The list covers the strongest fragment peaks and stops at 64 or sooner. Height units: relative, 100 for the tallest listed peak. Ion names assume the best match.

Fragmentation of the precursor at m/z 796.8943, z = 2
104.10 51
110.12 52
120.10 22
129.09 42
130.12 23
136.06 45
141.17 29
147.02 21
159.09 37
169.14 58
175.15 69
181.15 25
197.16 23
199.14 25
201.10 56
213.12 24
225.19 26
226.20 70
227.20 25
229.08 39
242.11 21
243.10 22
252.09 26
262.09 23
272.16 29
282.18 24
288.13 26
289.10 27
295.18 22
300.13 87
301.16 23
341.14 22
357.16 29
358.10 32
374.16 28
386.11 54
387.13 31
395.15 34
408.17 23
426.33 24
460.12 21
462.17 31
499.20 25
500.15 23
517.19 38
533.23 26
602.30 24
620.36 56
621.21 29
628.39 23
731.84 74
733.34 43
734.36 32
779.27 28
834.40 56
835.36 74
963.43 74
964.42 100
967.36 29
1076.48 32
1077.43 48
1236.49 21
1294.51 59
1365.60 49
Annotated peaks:
y1: 175.15
y2: 262.09
y4: 462.17
y5: 533.23
y6: 620.36
y7: 733.34
y8: 834.40
y9: 963.43
y10: 1076.48
y11: 1236.49
y14(2+): 731.84
b2: 229.08
b3: 300.13
b4: 357.16
b5: 517.19
b3-H2O: 282.18
b5-H2O: 499.20
a2: 201.10
a3: 272.16
a6 or y6-H2O: 602.30
y6 13C: 621.21
First choice: MPAGC[Carbamidomethyl]IETLSASLSR
Estimated confidence: 0.99
PTMs: carbamidomethylation on C5; Calculated mass: 1591.7698 Da; Matched intensity: 37%; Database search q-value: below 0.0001; Observed mass: 1591.774 Da; Residues the ladder does not order: S12-L13

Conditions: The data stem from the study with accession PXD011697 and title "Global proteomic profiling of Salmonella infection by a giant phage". The specimen is from Salmonella phage SPN3US. Conditions of this sample: material: cells; medium: M9CA medium with glucose. For digestion, trypsin was used. The experiment used Orbitrap Fusion Lumos as its mass spectrometer. Fragment masses are of low resolution, good to about 0.5 m/z.